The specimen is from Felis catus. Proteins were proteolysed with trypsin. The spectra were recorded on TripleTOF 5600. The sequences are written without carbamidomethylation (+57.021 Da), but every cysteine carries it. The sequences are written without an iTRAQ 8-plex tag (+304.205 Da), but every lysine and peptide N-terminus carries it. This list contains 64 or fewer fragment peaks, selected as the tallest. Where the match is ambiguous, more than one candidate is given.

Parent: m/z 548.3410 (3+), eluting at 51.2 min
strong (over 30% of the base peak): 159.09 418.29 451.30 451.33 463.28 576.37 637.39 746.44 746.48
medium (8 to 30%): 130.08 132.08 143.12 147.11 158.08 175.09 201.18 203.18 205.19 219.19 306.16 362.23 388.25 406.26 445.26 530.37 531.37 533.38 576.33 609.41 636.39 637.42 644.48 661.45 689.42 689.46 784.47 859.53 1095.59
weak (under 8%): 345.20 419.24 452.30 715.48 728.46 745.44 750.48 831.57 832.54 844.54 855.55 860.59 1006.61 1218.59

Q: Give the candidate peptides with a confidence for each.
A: {"TGLLGIFWK": "99%"}

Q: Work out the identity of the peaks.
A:
159.09 → imm W
406.26 → b1
463.28 → b2
576.37 → b3
637.39 → y2
661.45 → a4
689.46 → b4
728.46 → b5-H2O
746.48 → b5
784.47 → y3
1006.61 → b7

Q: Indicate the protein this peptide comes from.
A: Protein kish-A (TMEM167A, A0ABI7Z8I1), residues 124 to 132.

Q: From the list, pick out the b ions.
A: b1, b2, b3, b4, b5 and b7.

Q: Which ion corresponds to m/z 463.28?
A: At m/z 463.28: b2, corresponding to the first 2 residues (TG), charge 1+.